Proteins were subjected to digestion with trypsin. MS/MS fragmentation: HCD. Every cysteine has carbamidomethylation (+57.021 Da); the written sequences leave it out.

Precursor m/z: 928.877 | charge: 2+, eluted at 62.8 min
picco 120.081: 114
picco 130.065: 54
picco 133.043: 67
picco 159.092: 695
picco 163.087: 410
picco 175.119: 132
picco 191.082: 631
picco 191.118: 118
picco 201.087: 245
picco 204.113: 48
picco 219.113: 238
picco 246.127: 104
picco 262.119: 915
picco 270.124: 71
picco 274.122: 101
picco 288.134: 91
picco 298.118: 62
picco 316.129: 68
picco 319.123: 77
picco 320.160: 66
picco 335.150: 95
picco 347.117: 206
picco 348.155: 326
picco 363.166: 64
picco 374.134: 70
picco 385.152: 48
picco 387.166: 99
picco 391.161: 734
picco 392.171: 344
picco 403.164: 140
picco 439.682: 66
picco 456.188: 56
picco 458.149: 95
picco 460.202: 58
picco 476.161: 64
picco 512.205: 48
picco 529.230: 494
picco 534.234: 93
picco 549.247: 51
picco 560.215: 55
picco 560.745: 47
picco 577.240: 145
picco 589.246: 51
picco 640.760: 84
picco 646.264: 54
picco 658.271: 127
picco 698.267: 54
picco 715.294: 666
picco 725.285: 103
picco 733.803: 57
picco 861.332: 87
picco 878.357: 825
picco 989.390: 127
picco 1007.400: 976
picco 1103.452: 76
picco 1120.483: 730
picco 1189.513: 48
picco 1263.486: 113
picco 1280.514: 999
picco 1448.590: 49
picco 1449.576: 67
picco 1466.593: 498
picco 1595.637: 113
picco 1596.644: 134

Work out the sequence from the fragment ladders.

Precursor m/z = 928.877, charge = 2+, neutral mass = 1855.739 Da.

Series: y; read from: C-terminus; start: water plus a proton (19.018):
y1 175.119: +156.101 = R
y2 335.150: +160.031 = C(+57.02)
y3 392.171: +57.021 = G
y4 529.230: +137.059 = H
y5 658.271: +129.041 = E
y6 715.294: +57.023 = G
y7 878.357: +163.063 = Y
y8 1007.400: +129.043 = E
y9 1120.483: +113.083 = L/I
y10 1280.514: +160.031 = C(+57.02)
y11 1466.593: +186.079 = W
y12 1595.637: +129.044 = E
From the last y ion to the intact peptide (MH+): 261.11 = possibly F + N

b-ion series, N-terminus onward, starting at 1.007 (a proton):
b1 191.082: +190.075 = F with the terminal +43.01
b2 262.119: +71.037 = A
b3 391.161: +129.042 = E
b4 577.240: +186.079 = W

The spectrum is assigned to [+43.0058]-FAEWCLEYGEHGCR, calculated mass 1855.741 Da. The masses do not tell L from I, so that choice is not read from the ladders.

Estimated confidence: 99%
Interpreted peaks: 175.119 = y1; 335.150 = y2; 392.171 = y3; 529.230 = y4; 658.271 = y5; 715.294 = y6; 878.357 = y7; 439.682 = y7++; 1007.400 = y8; 1120.483 = y9; 560.745 = y9++; 1280.514 = y10; 640.760 = y10++; 1466.593 = y11; 733.803 = y11++; 1595.637 = y12; 191.082 = b1; 262.119 = b2; 391.161 = b3; 577.240 = b4; 512.205 = y4-NH3; 698.267 = y6-NH3; 861.332 = y7-NH3; 989.390 = y8-H2O; 1103.452 = y9-NH3; 1263.486 = y10-NH3; 1448.590 = y11-H2O; 1449.576 = y11-NH3; 725.285 = y11-NH3++; 163.087 = a1; 363.166 = a3; 549.247 = a4; 201.087 = int AE; 246.127 = int CL-CO; 274.122 = int CL; 288.134 = int EW-CO; 298.118 = int EW-H2O; 316.129 = int EW; 319.123 = int WC-CO; 347.117 = int WC; 385.152 = int CLE-H2O; 387.166 = int AEW; 403.164 = int CLE; 458.149 = int EWC-H2O; 460.202 = int WCL; 476.161 = int EWC; 589.246 = int EWCL; 120.081 = immonium F; 133.043 = immonium C(cam); 159.092 = immonium W; 1596.644 = y12 iso1